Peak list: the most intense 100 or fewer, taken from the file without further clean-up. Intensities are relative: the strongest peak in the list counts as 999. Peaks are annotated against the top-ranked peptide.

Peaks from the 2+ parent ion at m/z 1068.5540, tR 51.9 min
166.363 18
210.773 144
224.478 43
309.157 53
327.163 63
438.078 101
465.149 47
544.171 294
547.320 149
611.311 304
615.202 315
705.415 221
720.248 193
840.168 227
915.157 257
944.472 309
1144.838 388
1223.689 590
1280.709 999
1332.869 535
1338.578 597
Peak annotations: 1280.71 (y13+), 1338.58 (b14+), 1223.69 (y12+), 615.20 (b6+), 544.17 (b5+), 327.16 (int(PQT))
Best candidate: C[Pyro-carbamidomethyl]EVDGAIKGPEGAAPQTVLIK
Match confidence: 35%
Lower-ranked matches: another sequence or form (confidence 65%)
Precursor neutral mass: 2135.093 Da

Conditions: Sample source (organism): Chlamydomonas reinhardtii. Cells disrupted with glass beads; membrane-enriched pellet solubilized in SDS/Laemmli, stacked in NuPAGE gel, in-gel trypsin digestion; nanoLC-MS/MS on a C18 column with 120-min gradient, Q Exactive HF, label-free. Recorded for this sample: material: cells, membrane-enriched pellet; treatment: control (UV-B blocked); time: 16 h; medium: High Salt Medium. Enzymatic digestion was performed using trypsin. The mass spectrometer used for acquisition was Q Exactive HF.